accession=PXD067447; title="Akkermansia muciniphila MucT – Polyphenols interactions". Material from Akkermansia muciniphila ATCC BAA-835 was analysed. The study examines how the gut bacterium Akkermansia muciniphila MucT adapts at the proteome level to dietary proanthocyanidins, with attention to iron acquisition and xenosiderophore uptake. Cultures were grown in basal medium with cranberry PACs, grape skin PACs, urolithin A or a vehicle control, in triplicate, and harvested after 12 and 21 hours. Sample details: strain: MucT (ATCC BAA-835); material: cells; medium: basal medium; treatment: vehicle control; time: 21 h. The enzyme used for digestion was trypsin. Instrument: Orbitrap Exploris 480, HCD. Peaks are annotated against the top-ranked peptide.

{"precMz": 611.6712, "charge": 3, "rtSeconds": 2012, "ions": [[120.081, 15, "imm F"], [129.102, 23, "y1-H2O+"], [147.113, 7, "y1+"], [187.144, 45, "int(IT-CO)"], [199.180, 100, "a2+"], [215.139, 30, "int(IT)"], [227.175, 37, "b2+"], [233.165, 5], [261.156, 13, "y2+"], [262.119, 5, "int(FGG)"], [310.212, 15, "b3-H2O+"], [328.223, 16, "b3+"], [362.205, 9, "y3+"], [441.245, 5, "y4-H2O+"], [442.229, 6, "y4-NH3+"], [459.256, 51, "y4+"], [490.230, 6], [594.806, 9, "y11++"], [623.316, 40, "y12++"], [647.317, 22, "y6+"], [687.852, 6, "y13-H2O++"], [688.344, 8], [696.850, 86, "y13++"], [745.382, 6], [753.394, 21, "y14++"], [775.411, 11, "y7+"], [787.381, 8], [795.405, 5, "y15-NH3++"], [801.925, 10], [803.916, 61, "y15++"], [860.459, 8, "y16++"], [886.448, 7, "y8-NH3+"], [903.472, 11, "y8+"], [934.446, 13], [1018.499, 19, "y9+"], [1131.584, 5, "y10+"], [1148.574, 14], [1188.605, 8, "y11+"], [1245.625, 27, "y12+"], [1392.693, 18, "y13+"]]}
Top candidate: IITLFGGLDQKGMPTNK
Probability correct: 0.99
PTMs: none
Chemical formula: C82H137N21O24S
Error: +2.8 ppm
Explained intensity: 91%
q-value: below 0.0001
Protein match: Uncharacterized protein (Amuc_0174, B2ULX4)
Species: Akkermansia muciniphila
Precursor neutral mass: 1831.992 Da
Order not fixed by the main ion series: G12-M13